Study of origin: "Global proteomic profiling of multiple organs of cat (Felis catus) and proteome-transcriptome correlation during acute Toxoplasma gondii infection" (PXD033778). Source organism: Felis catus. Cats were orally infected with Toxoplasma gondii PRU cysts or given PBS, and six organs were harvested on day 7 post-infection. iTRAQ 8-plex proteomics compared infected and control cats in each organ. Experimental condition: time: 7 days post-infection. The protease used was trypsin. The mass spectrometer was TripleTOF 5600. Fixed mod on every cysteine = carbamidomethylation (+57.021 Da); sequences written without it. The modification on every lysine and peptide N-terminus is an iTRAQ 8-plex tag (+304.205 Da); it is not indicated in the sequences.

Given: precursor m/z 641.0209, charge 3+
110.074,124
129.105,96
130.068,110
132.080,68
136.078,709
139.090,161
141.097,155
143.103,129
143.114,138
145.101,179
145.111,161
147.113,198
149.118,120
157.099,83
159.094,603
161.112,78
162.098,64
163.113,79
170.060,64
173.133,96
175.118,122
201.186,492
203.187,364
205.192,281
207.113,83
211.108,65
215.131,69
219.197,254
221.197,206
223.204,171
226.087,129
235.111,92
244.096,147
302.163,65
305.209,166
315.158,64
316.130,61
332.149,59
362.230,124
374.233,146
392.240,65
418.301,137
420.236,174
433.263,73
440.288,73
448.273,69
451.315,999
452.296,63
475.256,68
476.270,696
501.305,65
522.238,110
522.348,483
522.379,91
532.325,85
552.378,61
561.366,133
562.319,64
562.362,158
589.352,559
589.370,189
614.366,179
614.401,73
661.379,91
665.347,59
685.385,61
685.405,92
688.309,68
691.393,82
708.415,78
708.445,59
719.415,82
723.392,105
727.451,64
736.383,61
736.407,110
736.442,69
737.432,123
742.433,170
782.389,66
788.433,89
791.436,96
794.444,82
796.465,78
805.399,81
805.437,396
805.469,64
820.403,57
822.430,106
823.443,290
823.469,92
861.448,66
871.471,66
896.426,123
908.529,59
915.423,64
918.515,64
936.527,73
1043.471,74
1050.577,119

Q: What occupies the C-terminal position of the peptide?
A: Lysine, symbol K.

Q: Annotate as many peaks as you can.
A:
451.315	y1
522.348	y2
685.405	y3
742.433	y4
871.471	y5
723.392	y10++
362.230	b1
476.270	b2
589.352	b3
823.443	b5
936.527	b6
1050.577	b7
805.437	b5-H2O
918.515	b6-H2O
448.273	a2
561.366	a3
305.209	whole tag

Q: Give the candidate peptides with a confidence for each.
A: GNIFSLNEGYAK
Confidence: 0.99

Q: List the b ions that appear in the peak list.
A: b1, b2, b3, b5, b6 and b7.

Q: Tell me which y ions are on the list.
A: y1, y2, y3, y4, y5 and y10.

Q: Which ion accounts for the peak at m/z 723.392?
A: The signal at m/z 723.392 corresponds to y10++, namely the last 10 residues (IFSLNEGYAK), charge 2+.